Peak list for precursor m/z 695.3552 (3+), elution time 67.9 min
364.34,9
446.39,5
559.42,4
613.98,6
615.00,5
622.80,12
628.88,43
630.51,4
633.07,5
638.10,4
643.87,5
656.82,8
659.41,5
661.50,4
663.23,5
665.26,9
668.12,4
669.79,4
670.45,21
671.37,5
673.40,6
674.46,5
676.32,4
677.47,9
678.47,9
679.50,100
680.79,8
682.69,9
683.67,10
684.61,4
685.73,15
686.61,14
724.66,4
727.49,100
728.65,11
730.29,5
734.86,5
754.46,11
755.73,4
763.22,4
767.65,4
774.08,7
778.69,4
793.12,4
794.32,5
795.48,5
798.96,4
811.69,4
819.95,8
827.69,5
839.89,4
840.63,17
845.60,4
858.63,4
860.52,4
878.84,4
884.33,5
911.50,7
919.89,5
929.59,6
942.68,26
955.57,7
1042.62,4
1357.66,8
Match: EKADAEESLAEALPALEAAR (confidence 99%)
Calculated mass: 2083.0433 Da
Precursor error: +0.2 ppm
Species: Magallana gigas
Measured neutral mass: 2083.044 Da
Order taken from the database: E1-E7, L9-A12, E17-R20
Peak identities: y7²⁺ (364.34); y4 (446.39); y5 (559.42); b12²⁺ (622.80); y6 (630.51); y13²⁺ (656.82); b13-H2O²⁺ (670.45); b13²⁺ (679.50); y7 (727.49); y7+i (728.65); b15-H2O²⁺ (754.46); b16²⁺ (819.95); y8 (840.63); b8 (860.52); b13 (1357.66)

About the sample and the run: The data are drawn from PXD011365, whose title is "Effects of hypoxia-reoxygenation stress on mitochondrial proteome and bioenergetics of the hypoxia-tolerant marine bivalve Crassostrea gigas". The sample was taken from Magallana gigas. The sample: material: gill mitochondria. Protease used: trypsin. Fragmentation method: CID. Expect fragment mass errors of up to 0.5 m/z.